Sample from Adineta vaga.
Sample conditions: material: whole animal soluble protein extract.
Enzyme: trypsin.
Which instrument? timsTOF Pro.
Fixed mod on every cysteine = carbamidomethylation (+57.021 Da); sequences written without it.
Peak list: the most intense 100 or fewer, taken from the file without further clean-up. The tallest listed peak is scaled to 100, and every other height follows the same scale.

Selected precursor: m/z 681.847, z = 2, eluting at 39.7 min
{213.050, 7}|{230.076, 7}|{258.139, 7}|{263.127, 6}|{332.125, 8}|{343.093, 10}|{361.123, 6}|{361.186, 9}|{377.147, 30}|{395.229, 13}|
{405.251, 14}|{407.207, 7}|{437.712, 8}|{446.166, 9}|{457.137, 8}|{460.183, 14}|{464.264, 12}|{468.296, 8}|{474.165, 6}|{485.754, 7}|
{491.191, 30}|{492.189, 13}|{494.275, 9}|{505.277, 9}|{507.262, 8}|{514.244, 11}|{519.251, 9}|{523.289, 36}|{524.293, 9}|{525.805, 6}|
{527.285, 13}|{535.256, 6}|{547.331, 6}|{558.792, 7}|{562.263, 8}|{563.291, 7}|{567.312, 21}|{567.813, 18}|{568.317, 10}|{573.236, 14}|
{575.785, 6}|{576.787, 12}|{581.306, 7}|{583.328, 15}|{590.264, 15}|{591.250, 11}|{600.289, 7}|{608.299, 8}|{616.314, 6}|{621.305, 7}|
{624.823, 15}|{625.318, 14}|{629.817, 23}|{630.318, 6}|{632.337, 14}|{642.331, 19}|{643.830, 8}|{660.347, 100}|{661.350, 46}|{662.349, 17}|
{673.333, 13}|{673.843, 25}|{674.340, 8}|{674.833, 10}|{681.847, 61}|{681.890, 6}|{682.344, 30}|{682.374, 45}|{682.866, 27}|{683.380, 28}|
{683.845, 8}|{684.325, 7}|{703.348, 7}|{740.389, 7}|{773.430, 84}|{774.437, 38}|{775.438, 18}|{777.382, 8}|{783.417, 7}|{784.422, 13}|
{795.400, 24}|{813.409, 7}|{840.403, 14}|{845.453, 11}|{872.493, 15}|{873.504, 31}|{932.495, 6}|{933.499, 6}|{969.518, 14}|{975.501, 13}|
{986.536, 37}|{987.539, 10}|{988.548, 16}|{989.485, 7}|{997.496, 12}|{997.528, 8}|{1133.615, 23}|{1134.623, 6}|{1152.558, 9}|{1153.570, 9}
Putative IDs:
  NDFNVIHQTFK	99%
Mods: none
Matched intensity: 56%
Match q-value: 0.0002
Observed mass: 1361.679 Da
Residues the ladder does not order: F10-K11
What each peak is:
m/z 213.050: b2-NH3
m/z 230.076: b2
m/z 361.186: internal FNV
m/z 377.147: b3
m/z 395.229: y3
m/z 464.264: internal NVIH
m/z 474.165: b4-NH3
m/z 491.191: b4
m/z 505.277: y4-H2O
m/z 514.244: internal HQTF
m/z 523.289: y4
m/z 524.293: y4 13C
m/z 535.256: b9²⁺
m/z 558.792: y9-NH3²⁺
m/z 562.263: a5
m/z 567.312: y9²⁺
m/z 567.813: y9²⁺ 13C
m/z 568.317: y9²⁺ 13C2
m/z 573.236: b5-NH3
m/z 590.264: b5
m/z 600.289: b10-NH3²⁺
m/z 616.314: y10-NH3²⁺
m/z 624.823: y10²⁺
m/z 642.331: y5-H2O
m/z 660.347: y5
m/z 661.350: y5 13C
m/z 662.349: y5 13C2
m/z 673.333: precursor-NH3²⁺
m/z 681.847: precursor²⁺
m/z 682.344: precursor²⁺ 13C
m/z 703.348: b6
m/z 773.430: y6
m/z 774.437: y6 13C
m/z 775.438: y6 13C2
m/z 840.403: b7
m/z 872.493: y7
m/z 969.518: y8-NH3
m/z 986.536: y8
m/z 987.539: y8 13C
m/z 1133.615: y9
m/z 1134.623: y9 13C